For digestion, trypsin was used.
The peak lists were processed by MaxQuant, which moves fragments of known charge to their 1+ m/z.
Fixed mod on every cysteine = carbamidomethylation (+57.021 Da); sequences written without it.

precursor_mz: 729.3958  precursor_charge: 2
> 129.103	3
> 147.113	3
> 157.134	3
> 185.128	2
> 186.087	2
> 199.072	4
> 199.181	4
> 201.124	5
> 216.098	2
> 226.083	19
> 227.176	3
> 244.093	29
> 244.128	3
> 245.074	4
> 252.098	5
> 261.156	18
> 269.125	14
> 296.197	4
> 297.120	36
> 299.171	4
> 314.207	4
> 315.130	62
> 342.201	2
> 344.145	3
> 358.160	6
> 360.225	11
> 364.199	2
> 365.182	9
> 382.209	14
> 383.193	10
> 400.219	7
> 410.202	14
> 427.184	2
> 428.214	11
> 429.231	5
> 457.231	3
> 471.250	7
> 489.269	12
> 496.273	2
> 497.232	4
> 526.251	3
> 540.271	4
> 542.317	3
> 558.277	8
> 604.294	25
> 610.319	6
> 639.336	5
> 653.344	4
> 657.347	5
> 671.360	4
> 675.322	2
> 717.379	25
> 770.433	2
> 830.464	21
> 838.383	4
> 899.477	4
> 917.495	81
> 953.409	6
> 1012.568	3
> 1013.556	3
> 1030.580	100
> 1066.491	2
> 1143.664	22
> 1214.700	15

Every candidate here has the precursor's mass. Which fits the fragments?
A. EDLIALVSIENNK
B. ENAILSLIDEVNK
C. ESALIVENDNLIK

B

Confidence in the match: 99%
Fragment ions:
129.103 → y1-H2O
147.113 → y1
157.134 → int AI-CO
185.128 → int AI
186.087 → int NA
199.181 → int IL-CO
201.124 → int LS
216.098 → a2
226.083 → b2-H2O
227.176 → int IL
244.093 → b2
244.128 → y2-NH3
261.156 → y2
296.197 → int ILS-H2O
297.120 → b3-H2O
299.171 → int NAI
314.207 → int ILS
315.130 → b3
342.201 → int LID
344.145 → int DEV
358.160 → int IDE
360.225 → y3
400.219 → a4
410.202 → b4-H2O
428.214 → b4
457.231 → int IDEV
489.269 → y4
604.294 → y5
610.319 → b6-H2O
717.379 → y6
830.464 → y7
899.477 → y8-H2O
917.495 → y8
1012.568 → y9-H2O
1013.556 → y9-NH3
1030.580 → y9
1143.664 → y10
1214.700 → y11